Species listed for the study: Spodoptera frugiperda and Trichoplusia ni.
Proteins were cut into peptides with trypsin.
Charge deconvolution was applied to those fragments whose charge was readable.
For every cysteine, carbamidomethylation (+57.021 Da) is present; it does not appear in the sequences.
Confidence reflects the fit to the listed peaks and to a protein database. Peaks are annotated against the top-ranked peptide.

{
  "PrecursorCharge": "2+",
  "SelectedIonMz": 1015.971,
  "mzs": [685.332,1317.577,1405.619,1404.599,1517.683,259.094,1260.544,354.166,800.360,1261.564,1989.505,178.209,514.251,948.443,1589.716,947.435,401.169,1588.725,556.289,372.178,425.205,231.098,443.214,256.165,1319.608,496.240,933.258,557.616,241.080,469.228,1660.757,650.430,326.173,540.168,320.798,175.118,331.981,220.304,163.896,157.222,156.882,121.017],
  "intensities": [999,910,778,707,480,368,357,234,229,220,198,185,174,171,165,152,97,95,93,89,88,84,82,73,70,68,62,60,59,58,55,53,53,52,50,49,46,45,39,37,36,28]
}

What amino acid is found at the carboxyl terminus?
The residue is arginine (R).

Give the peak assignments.
175.118 y1, 231.098 a2, 241.080 b2-H2O, 256.165 IAA internal, 259.094 b2, 354.166 b3-H2O, 372.178 b3, 425.205 b4-H2O, 443.214 b4, 496.240 b5-H2O, 514.251 b5, 556.289 y4, 685.332 y5, 800.360 y6, 947.435 y7, 948.443 y7 M+1, 1260.544 y10, 1317.577 y11, 1404.599 y12, 1517.683 y13, 1588.725 y14, 1589.716 y14 M+1

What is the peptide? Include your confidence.
EEIAALSGPSEFN(+0.98)EFYAR
Conf.: 0.99

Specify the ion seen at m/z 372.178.
The ion at m/z 372.178 is b3, corresponding to the first 3 residues (EEI), charge 1+.

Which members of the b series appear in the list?
b2, b3, b4 and b5.